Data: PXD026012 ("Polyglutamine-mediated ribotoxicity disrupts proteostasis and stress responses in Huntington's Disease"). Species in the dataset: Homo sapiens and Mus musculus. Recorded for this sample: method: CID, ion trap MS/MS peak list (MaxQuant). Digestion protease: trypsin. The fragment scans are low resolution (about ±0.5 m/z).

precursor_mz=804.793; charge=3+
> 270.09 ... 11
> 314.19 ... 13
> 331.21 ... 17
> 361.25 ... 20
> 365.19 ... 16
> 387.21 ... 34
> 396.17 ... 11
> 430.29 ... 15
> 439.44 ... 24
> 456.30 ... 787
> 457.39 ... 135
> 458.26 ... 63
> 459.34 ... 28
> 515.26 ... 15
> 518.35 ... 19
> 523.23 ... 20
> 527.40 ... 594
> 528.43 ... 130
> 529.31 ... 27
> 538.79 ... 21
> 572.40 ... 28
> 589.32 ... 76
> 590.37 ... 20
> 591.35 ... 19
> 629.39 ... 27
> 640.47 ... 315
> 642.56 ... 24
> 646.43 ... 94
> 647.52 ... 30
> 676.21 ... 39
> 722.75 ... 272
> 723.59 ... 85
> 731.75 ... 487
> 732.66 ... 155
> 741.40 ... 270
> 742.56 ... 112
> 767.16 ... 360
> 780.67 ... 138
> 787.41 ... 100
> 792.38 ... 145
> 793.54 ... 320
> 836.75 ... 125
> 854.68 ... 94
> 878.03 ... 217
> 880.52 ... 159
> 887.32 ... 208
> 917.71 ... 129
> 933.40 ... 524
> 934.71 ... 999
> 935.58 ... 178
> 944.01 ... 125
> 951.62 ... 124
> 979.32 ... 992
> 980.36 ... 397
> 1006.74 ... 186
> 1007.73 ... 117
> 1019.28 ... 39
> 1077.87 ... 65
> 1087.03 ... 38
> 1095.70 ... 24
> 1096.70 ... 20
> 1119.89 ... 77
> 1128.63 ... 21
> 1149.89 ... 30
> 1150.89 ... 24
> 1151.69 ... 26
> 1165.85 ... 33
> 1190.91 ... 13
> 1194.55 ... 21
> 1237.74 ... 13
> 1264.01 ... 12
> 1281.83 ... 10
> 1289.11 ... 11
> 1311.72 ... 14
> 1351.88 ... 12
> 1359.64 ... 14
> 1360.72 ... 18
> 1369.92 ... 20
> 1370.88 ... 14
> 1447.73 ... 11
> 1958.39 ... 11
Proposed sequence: [+57.0215]-ALSFLGFSAPTPIQALTLAPAIR (confidence 70%)
Assignments:
- 439.44: y4-NH3
- 456.30: y4
- 457.39: y4 iso1
- 527.40: y5
- 528.43: y5 iso1
- 572.40: b5-NH3
- 589.32: b5
- 590.37: b5 iso1
- 629.39: b6-NH3
- 640.47: y6
- 646.43: b6
- 647.52: b6 iso1
- 722.75: y14-H2O^2
- 731.75: y14^2
- 741.40: y7
- 742.56: y7 iso1
- 767.16: y15^2
- 793.54: b7
- 836.75: b16^2
- 854.68: y8
- 878.03: b17-H2O^2
- 880.52: b8
- 887.32: b17^2
- 934.71: b18-H2O^2
- 944.01: b18^2
- 951.62: b9
- 979.32: b19^2
- 1119.89: b22^2